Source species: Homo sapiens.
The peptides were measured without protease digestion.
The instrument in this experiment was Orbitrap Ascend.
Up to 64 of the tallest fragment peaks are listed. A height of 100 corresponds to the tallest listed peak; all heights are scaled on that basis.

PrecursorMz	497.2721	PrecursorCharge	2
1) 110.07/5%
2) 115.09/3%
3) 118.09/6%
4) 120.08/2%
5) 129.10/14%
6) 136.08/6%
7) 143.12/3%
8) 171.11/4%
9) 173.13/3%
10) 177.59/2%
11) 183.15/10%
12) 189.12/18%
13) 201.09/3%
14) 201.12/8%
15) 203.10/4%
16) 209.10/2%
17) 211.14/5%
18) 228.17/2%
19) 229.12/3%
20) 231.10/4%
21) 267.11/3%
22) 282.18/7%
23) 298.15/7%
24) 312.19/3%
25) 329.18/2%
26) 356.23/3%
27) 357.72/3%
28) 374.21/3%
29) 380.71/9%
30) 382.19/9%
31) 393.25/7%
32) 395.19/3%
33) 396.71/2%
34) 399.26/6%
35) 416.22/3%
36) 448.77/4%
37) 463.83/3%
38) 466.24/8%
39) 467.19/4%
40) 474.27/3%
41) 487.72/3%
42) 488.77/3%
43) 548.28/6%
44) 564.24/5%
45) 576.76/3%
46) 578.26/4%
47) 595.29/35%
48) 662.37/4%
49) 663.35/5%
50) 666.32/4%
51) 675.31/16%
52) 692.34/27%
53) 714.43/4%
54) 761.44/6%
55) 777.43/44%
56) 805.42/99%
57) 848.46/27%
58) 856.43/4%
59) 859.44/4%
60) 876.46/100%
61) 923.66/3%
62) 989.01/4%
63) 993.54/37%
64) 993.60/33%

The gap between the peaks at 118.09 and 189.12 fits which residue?
The spacing comes out at 71.03. That corresponds to alanine (A), residue mass 71.04.

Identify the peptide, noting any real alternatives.
KEAHEPLAV, 0.99

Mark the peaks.
876.46	b8
805.42	b7
777.43	a7
993.54	prec
595.29	b5
692.34	b6
848.46	a8
189.12	y2
675.31	b6-NH3
183.15	int PL-CO
466.24	b4
298.15	b5(2+)
282.18	int PLA
118.09	y1
399.26	y4
211.14	int PL
110.07	immonium H
578.26	b5-NH3
859.44	b8-NH3
467.19	int EAHE
171.11	y2-H2O
201.09	int EA
267.11	int HE
329.18	b3
209.10	int AH

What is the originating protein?
Nucleolar protein 58 (NOP58, Q9Y2X3), residues 81 to 89.

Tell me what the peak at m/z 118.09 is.
m/z 118.09 is due to y1, that is, the last residue (V), charge 1+.